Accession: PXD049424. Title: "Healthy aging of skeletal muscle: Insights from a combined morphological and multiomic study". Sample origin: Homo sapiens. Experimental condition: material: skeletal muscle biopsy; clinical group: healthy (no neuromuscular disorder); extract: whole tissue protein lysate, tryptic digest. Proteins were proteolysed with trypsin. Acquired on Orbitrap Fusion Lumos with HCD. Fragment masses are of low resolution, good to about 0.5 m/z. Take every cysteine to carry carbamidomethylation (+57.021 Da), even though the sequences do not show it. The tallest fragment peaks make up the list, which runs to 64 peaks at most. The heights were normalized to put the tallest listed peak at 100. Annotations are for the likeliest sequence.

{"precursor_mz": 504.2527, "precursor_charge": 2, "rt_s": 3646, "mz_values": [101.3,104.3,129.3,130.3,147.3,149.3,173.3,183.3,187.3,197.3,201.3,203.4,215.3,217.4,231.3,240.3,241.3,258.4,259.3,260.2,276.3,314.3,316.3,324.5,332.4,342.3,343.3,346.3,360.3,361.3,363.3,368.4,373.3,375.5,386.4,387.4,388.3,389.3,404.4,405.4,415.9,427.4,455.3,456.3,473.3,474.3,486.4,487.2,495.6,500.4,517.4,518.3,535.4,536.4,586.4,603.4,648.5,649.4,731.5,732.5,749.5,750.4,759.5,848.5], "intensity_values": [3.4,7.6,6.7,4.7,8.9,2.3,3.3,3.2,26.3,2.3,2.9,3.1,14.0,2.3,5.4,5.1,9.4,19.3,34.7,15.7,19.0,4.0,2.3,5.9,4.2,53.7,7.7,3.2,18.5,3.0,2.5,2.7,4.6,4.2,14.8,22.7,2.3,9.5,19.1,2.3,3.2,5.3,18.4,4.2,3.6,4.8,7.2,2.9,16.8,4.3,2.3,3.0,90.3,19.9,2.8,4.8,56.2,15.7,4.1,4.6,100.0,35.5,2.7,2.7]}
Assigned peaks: y1 at 147.3, y2 at 276.3, y3 at 404.4, y4 at 535.4, y5 at 648.5, y6 at 749.5, y7 at 848.5, b2 at 259.3, b3 at 360.3, b4 at 473.3, y1-18 at 129.3, y2-18 at 258.4, y3-18 at 386.4, y3-17 at 387.4, y4-18 at 517.4, y6-18 at 731.5, b2-18 at 241.3, b3-18 at 342.3, b4-18 at 455.3, b5-18 at 586.4, a2 at 231.3, a3 at 332.4, p-18(2+) at 495.6, Imm-M at 104.3, b3 13C at 361.3, y3-17 13C at 388.3, y3 13C at 405.4, b4-18 13C at 456.3, y4 13C at 536.4, y5 13C at 649.4, y6 13C at 750.4
Peptide call: (fo)-MVTLMQEK
Certainty: 0.85
Other possibilities: -
Chemical formula: C42H74N10O14S2 | Monoisotopic mass: 1006.4827 Da | Mass error: +8.0 ppm | Cleavages seen: 7 of 7 | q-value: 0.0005 | Observed mass: 1006.491 Da